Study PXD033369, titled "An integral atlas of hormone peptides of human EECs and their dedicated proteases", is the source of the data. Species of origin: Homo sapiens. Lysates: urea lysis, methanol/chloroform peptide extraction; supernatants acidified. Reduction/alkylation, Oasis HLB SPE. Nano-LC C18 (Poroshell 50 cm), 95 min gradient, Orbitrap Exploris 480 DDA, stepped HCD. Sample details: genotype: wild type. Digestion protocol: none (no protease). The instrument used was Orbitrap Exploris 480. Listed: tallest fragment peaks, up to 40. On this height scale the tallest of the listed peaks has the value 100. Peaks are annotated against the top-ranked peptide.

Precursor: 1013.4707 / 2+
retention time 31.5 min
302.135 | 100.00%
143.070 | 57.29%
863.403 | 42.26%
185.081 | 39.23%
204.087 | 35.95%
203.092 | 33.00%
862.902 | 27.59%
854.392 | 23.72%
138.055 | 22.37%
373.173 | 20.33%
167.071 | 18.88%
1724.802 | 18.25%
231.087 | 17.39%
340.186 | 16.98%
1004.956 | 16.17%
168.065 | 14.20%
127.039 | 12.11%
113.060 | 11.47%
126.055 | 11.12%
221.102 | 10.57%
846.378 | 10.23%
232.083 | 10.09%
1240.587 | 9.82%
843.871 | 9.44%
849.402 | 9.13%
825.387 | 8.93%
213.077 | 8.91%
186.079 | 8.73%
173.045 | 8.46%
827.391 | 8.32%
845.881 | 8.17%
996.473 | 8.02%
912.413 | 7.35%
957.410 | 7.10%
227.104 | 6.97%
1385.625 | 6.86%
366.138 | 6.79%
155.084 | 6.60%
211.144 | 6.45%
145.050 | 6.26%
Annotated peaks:
211.14: b2
302.14: y3
340.19: b3
373.17: y4
825.39: b7
827.39: b15 2+
843.87: y16 2+
854.39: b16-NH3 2+
862.90: b16 2+
863.40: b16 2+ iso1
912.41: b8
1004.96: p-NH3 2+
1240.59: b11
1724.80: b16
Possible sequences:
1. LPEPMQESKAEGNNQAPGE, probability 0.90
Calculated mass: 2024.9109 Da
Precursor error: +7.9 ppm
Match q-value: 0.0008
Stretches of unproven order: L1-P2, P4-E7, K9-E11, G12-Q15, P17-E19